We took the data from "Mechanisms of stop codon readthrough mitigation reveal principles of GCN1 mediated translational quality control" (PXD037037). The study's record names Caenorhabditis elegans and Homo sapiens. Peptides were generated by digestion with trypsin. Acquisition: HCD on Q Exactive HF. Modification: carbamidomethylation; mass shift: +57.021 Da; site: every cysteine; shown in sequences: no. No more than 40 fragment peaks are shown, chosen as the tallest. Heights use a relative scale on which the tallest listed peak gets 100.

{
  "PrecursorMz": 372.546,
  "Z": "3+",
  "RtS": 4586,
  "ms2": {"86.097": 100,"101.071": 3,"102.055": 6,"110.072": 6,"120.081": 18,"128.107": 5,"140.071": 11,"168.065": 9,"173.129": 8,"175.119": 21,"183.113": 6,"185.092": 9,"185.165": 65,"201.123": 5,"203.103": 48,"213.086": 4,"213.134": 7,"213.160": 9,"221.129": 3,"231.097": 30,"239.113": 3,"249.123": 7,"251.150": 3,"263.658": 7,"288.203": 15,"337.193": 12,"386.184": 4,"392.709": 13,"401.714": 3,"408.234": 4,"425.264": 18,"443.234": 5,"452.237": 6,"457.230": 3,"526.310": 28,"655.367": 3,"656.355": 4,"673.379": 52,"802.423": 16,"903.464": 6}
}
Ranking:
- LVTEFTHLR	99%
Calculated mass: 1114.6135 Da
Intensity explained: 93%
Protein match: V-type proton ATPase subunit (vha-16, Q95YD5)
Residues: 75-83
Organism: Caenorhabditis elegans
Precursor neutral mass: 1114.616 Da
Stretches of unproven order: L1-V2
Identified fragments: y1 (175.119) | y2 (288.203) | y3 (425.264) | y3^2 (213.134) | y4 (526.310) | y4^2 (263.658) | y5 (673.379) | y5^2 (337.193) | y6 (802.423) | y6^2 (401.714) | y7 (903.464) | y7^2 (452.237) | b2 (213.160) | y3-17 (408.234) | y5-18 (655.367) | y5-17 (656.355) | y6-18^2 (392.709) | y7-18^2 (443.234) | a2 (185.165) | internal VT-28 (173.129) | internal VT-18 (183.113) | internal VT (201.123) | internal TE-28 (203.103) | internal TE-18 (213.086) | internal FT-28 (221.129) | internal TE (231.097) | internal TH (239.113) | internal FT (249.123) | internal HL (251.150) | internal FTH (386.184) | Imm-L/I (86.097) | Imm-E (102.055) | Imm-H (110.072) | Imm-F (120.081)